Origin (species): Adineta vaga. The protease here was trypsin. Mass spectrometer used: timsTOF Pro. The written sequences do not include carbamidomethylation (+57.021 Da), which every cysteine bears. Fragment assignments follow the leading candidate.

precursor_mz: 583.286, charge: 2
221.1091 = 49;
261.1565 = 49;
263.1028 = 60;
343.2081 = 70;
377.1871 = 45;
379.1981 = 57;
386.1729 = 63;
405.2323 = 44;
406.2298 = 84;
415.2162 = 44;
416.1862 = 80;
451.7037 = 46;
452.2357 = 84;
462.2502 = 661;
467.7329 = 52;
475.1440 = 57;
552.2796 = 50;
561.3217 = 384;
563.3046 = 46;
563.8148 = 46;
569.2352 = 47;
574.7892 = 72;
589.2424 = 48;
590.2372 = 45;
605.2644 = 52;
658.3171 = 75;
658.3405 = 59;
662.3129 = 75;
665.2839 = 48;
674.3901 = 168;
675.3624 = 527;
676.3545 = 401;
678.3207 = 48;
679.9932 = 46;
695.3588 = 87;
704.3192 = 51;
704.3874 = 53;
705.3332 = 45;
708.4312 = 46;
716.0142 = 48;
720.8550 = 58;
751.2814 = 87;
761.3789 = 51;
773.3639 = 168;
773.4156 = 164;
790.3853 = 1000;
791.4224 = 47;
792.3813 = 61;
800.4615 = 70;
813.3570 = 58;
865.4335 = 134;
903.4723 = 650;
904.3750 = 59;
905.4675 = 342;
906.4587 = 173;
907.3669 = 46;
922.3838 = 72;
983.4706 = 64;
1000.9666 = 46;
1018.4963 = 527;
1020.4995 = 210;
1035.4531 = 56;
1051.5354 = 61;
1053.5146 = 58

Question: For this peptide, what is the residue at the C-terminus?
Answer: Arginine, R.

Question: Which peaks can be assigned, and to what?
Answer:
263.10 → b2
405.23 → y3
452.24 → y8²⁺
462.25 → y4
561.32 → y5
605.26 → b5
658.34 → y6-NH3
675.36 → y6
704.32 → b6
773.36 → y7-NH3
790.39 → y7
903.47 → y8
1018.50 → y9

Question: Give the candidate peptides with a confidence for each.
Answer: FDLDNVGMVR (confidence 99%)